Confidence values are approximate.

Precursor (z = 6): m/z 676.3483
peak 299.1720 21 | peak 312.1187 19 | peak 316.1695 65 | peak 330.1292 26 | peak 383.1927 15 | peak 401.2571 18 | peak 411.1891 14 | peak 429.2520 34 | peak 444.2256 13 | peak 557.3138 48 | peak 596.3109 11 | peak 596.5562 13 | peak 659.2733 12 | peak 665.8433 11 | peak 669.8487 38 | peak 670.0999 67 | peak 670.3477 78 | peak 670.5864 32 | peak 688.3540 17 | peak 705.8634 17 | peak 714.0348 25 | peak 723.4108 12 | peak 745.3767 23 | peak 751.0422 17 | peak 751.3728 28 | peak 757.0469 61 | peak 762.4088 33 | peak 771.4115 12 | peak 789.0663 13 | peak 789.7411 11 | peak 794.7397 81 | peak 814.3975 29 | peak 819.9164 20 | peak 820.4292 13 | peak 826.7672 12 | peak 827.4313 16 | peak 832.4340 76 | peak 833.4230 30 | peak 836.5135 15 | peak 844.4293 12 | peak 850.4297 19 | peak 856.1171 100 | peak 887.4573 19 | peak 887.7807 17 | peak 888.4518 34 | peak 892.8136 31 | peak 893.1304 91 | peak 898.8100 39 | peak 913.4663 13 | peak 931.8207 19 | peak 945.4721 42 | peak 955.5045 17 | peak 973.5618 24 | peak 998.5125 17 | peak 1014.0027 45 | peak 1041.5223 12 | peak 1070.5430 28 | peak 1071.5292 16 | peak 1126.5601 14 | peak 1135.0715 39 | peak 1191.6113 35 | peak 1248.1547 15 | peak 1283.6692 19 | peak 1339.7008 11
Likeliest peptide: MALIQMGSVEEAVQALIELHNHDLGENHHLRVSFSK
Estimated probability: 0.99
Modified residues: none; Calculated mass: 4052.0360 Da; Error: +2.5 ppm; Intensity explained: 67%; Cleavages seen: 24 of 35
Explained peaks: 299.1720 internal AVQ | 312.1187 internal EEA-H2O | 316.1695 b3 | 330.1292 internal EEA | 401.2571 a4 | 429.2520 b4 | 557.3138 b5 | 670.3477 b6-H2O | 688.3540 b6 | 705.8634 y12^2 | 714.0348 y18^3 | 723.4108 y6 | 745.3767 b7 | 757.0469 y19^3 | 762.4088 y13^2 | 794.7397 y20^3 | 814.3975 b8-H2O | 819.9164 y14^2 | 832.4340 y21^3 | 836.5135 y7 | 856.1171 y22^3 | 888.4518 y15^2 | 898.8100 y23^3 | 913.4663 b9-H2O | 931.8207 y24^3 | 945.4721 y16^2 | 955.5045 y25^3 | 973.5618 y8 | 998.5125 y26^3 | 1014.0027 y17^2 | 1041.5223 y27^3 | 1070.5430 y18^2 | 1126.5601 y19-NH3^2 | 1135.0715 y19^2 | 1191.6113 y20^2 | 1248.1547 y21^2 | 1283.6692 y22^2

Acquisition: Organism: Mus musculus. The sample: strain: NRAS-mutated mouse melanoma cells; material: cultured melanoma cells; medium: HAM F-12 with 10% fetal bovine serum; extract: anti-ARAF immunoprecipitation, on-bead tryptic digest. Protease: trypsin. Spectra were acquired by HCD fragmentation; the instrument was Q Exactive HF-X.